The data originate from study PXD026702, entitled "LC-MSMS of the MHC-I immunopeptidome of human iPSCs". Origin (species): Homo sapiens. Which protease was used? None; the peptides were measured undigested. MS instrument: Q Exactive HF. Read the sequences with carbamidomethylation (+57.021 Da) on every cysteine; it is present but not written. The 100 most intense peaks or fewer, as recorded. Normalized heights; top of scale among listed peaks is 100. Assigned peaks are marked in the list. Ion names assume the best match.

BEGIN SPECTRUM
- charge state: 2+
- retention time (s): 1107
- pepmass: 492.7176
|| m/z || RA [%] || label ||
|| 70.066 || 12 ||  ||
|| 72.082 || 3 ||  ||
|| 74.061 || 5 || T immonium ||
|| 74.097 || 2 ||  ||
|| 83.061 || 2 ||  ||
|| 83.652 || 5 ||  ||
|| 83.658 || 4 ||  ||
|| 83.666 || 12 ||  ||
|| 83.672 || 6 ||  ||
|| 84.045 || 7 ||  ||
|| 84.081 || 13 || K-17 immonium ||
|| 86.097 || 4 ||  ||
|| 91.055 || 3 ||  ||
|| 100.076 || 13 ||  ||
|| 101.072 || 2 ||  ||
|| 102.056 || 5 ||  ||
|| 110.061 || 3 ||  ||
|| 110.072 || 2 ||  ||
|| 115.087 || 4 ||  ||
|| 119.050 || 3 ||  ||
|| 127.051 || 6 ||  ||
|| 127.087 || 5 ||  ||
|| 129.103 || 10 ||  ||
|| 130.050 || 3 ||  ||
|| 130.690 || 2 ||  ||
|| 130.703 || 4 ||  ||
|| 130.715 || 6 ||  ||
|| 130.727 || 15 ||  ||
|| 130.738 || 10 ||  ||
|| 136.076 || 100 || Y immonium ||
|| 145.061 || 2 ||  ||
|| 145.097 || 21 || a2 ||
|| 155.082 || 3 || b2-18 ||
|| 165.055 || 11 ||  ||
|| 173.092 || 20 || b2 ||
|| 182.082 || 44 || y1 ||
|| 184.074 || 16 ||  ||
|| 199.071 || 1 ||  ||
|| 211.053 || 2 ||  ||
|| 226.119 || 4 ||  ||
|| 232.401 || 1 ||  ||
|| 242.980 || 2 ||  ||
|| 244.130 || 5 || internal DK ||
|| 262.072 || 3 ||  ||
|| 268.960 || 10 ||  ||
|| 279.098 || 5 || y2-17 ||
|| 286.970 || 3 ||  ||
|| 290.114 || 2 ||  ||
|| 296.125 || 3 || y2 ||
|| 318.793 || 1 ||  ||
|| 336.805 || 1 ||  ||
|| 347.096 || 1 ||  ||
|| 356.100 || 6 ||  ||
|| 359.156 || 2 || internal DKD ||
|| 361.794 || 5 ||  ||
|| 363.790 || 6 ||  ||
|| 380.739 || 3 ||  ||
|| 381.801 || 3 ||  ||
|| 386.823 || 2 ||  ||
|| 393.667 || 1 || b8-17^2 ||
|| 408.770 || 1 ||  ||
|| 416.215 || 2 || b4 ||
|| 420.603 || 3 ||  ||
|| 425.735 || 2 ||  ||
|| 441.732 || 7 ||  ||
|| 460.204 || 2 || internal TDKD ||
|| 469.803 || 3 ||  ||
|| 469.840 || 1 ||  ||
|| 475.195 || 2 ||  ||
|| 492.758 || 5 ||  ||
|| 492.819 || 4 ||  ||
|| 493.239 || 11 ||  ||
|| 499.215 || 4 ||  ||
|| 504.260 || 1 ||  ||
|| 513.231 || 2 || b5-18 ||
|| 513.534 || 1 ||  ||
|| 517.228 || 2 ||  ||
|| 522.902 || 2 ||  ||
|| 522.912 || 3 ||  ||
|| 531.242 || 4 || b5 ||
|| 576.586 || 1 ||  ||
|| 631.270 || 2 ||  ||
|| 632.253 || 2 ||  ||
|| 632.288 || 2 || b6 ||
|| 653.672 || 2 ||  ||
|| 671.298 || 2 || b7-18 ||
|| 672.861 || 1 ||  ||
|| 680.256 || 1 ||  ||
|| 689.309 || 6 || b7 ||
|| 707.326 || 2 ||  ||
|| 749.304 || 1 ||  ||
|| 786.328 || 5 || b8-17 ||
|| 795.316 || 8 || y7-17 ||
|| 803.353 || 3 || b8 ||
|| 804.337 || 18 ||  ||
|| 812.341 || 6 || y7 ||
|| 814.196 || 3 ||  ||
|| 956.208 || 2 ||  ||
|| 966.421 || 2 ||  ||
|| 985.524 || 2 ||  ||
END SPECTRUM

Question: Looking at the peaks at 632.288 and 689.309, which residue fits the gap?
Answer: The residue matching the gap of 57.021 is glycine (G), residue mass 57.021.

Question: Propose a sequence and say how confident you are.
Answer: ATDKDTGNY [99%]

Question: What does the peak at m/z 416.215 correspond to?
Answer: At m/z 416.215: b4, corresponding to the first 4 residues (ATDK), charge 1+.

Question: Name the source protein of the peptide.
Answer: Protocadherin-15 (PCDH15, Q96QU1), residues 1168 to 1176.

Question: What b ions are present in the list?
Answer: b2, b4, b5, b6, b7 and b8.

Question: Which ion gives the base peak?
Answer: m/z 136.076 is labelled Y immonium, which refers to the immonium ion of tyrosine.